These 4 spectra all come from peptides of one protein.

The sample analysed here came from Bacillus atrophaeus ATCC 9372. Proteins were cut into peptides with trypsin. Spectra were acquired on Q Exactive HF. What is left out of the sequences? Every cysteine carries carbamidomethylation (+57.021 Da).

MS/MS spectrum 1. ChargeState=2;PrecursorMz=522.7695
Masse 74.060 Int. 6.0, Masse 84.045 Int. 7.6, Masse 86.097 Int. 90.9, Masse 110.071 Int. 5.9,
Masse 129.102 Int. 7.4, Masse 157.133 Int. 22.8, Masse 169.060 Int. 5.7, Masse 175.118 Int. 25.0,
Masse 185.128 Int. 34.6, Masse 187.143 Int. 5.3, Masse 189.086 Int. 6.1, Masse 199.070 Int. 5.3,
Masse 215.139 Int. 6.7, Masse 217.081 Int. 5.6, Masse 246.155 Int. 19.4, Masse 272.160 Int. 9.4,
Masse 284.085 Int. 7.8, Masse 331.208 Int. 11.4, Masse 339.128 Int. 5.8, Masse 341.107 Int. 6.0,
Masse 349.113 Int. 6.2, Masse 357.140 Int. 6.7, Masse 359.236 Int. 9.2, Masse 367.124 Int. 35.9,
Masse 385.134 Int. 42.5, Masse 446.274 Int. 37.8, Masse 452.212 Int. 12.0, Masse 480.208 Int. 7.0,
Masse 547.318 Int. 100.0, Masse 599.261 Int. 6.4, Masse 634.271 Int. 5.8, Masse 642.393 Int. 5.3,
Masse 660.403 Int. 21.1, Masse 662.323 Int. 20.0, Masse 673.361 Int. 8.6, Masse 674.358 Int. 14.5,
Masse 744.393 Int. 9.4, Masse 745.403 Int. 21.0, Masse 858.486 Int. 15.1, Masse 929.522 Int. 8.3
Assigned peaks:
m/z 74.060: imm. T
m/z 84.045: a1
m/z 86.097: imm. L/I
m/z 157.133: int(IA-CO)
m/z 169.060: b2
m/z 175.118: y1
m/z 185.128: int(IA)
m/z 187.143: int(TL-CO)
m/z 189.086: int(TS)
m/z 199.070: int(DT-H2O)
m/z 215.139: int(TL)
m/z 217.081: int(DT)
m/z 246.155: y2
m/z 272.160: int(SIA)
m/z 284.085: b3
m/z 357.140: a4
m/z 359.236: y3
m/z 367.124: b4-H2O
m/z 385.134: b4
m/z 446.274: y4
m/z 480.208: b5-H2O
m/z 547.318: y5
m/z 599.261: b6
m/z 642.393: y6-H2O
m/z 660.403: y6
Match: [-17.0265]-QGDTLTSIAR
Confidence: 99%

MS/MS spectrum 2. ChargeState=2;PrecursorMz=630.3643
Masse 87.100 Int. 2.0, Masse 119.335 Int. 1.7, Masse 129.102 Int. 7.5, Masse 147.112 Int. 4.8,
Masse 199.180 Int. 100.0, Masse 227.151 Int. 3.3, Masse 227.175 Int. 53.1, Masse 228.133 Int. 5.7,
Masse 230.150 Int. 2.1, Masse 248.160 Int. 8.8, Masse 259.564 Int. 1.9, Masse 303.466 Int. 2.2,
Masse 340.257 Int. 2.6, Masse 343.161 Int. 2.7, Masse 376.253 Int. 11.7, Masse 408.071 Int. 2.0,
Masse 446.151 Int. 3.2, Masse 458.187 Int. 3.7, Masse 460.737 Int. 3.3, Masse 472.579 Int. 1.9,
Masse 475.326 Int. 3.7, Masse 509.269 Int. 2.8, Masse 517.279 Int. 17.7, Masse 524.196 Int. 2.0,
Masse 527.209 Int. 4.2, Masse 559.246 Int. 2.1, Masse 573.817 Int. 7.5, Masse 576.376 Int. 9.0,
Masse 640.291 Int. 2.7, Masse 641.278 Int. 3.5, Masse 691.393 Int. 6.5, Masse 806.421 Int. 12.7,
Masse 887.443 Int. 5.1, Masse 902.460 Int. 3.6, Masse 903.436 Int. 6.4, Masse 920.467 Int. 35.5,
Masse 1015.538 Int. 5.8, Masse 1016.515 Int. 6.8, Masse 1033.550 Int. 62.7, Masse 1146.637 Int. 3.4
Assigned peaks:
m/z 129.102: y1-H2O
m/z 147.112: y1
m/z 199.180: a2
m/z 227.175: b2
m/z 228.133: int(LN)
m/z 230.150: y2-H2O
m/z 248.160: y2
m/z 340.257: b3
m/z 343.161: int(LND)
m/z 376.253: y3
m/z 446.151: int(NDDT)
m/z 458.187: int(LNDD)
m/z 460.737: y8++
m/z 475.326: y4
m/z 517.279: y9++
m/z 573.817: y10++
m/z 576.376: y5
m/z 691.393: y6
m/z 806.421: y7
m/z 902.460: y8-H2O
m/z 903.436: y8-NH3
m/z 920.467: y8
m/z 1015.538: y9-H2O
m/z 1016.515: y9-NH3
m/z 1033.550: y9
m/z 1146.637: y10
Match: IILNDDTVKTK
Confidence: 99%

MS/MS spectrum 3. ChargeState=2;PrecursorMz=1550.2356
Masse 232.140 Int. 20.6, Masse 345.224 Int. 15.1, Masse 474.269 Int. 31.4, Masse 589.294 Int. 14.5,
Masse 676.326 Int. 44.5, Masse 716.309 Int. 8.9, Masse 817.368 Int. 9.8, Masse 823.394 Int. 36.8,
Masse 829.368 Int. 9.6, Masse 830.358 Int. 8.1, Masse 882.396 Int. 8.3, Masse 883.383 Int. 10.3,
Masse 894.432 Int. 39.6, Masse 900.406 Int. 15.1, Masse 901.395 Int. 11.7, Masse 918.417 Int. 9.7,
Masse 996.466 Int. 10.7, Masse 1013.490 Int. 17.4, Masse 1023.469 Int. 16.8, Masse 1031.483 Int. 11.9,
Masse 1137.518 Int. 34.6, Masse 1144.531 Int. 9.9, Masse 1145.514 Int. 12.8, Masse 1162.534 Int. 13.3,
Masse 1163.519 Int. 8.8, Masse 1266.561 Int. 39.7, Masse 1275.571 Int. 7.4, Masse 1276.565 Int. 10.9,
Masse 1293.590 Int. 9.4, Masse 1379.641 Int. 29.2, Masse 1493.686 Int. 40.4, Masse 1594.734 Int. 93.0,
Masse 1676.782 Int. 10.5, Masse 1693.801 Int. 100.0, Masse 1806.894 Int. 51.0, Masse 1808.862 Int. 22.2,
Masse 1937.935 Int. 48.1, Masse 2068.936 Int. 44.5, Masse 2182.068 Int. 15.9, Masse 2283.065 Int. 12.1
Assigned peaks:
m/z 232.140: y2
m/z 345.224: y3
m/z 474.269: y4
m/z 589.294: y5
m/z 676.326: y6
m/z 817.368: b8
m/z 823.394: y7
m/z 894.432: y8
m/z 900.406: b9-H2O
m/z 901.395: b9-NH3
m/z 918.417: b9
m/z 1013.490: b10-H2O
m/z 1023.469: y9
m/z 1137.518: y10
m/z 1144.531: b11-H2O
m/z 1145.514: b11-NH3
m/z 1162.534: b11
m/z 1266.561: y11
m/z 1275.571: b12-H2O
m/z 1276.565: b12-NH3
m/z 1293.590: b12
m/z 1379.641: y12
m/z 1493.686: y13
m/z 1594.734: y14
m/z 1676.782: y15-NH3
m/z 1693.801: y15
m/z 1806.894: y16
m/z 1937.935: y17
m/z 2182.068: y19
Match: AISDSQNTTLMMIVTNLENEAFSDELGR
Confidence: 99%

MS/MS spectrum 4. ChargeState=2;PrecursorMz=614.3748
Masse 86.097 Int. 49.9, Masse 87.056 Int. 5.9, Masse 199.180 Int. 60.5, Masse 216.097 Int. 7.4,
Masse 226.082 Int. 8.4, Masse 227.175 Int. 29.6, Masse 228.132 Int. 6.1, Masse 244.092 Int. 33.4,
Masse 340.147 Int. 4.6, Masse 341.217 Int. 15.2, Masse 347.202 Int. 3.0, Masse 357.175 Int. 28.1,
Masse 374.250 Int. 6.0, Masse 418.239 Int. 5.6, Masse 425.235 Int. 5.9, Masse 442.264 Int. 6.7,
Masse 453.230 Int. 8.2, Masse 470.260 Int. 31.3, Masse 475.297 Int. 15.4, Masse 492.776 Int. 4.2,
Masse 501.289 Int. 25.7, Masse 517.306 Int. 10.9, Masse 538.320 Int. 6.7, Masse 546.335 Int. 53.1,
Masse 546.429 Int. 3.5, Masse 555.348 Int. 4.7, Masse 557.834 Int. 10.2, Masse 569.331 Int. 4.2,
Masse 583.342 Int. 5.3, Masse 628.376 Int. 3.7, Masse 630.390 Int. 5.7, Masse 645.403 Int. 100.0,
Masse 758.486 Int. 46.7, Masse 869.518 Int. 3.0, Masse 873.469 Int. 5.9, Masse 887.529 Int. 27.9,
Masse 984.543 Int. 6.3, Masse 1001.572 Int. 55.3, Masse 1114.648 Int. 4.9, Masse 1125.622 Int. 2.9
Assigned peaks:
m/z 86.097: imm. L/I
m/z 87.056: imm. N
m/z 199.180: a2
m/z 216.097: int(NE-CO)
m/z 226.082: int(NE-H2O)
m/z 227.175: b2
m/z 228.132: int(LN)
m/z 244.092: int(NE)
m/z 341.217: b3
m/z 357.175: int(LNE)
m/z 374.250: y3
m/z 442.264: a4
m/z 453.230: b4-NH3
m/z 470.260: b4
m/z 475.297: y4
m/z 492.776: y9-NH3++
m/z 501.289: y9++
m/z 546.335: y5
m/z 555.348: a5
m/z 557.834: y10++
m/z 583.342: b5
m/z 628.376: y6-NH3
m/z 645.403: y6
m/z 758.486: y7
m/z 869.518: y8-H2O
m/z 887.529: y8
m/z 984.543: y9-NH3
m/z 1001.572: y9
m/z 1114.648: y10
Match: LLNEIVATARK
Confidence: 99%

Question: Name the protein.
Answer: Spore peptidoglycan hydrolase (BATR1942_18690, A0ABN3ZFU9).

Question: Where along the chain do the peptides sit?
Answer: QGDTLTSIAR (52-61), AISDSQNTTLMMIVTNLENEAFSDELGR (152-179), IILNDDTVKTK (180-190), LLNEIVATARK (191-201).

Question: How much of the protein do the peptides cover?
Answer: 60 of 426 residues covered (14%).